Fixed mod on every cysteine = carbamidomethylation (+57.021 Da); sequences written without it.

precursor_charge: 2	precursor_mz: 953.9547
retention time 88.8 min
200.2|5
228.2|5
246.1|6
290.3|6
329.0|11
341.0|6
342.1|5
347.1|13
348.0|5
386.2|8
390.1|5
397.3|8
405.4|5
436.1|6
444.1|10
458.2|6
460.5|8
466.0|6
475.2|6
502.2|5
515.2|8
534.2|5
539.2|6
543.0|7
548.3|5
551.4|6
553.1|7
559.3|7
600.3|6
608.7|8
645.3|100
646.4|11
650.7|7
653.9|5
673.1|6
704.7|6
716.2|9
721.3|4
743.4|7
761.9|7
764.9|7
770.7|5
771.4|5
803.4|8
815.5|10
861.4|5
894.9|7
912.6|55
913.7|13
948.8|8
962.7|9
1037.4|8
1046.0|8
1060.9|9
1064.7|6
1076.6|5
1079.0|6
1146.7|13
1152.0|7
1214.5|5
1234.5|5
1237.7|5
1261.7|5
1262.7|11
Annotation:
mz,ion
548.3,y4
645.3,y5
815.5,y7
912.6,y8
1146.7,y10
1261.7,y11
347.1,b3
646.4,b6
1262.7,b12
458.2,b4-H2O
515.2,b5-H2O
743.4,b7-H2O
913.7,y8 iso1
Candidate: EGCEGIDSFPGLPPYLR, probability 99%
PTMs: only the fixed ones
Theoretical neutral mass: 1905.8931 Da
Mass error: +0.9 ppm
Observed mass: 1905.895 Da
Order not shown by the fragments: E1-C3, E4-I6, S8-F9, G11-L12, P14-R17

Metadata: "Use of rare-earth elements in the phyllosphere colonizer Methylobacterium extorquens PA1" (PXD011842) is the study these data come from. The sample was obtained from Methylorubrum extorquens PA1. The sample: strain: PA1; material: bacterial cells. Enzymatic digestion was performed using trypsin. The mass spectrometer used was Orbitrap Fusion, with HCD as the fragmentation method. Fragment m/z values are accurate only to about 0.5.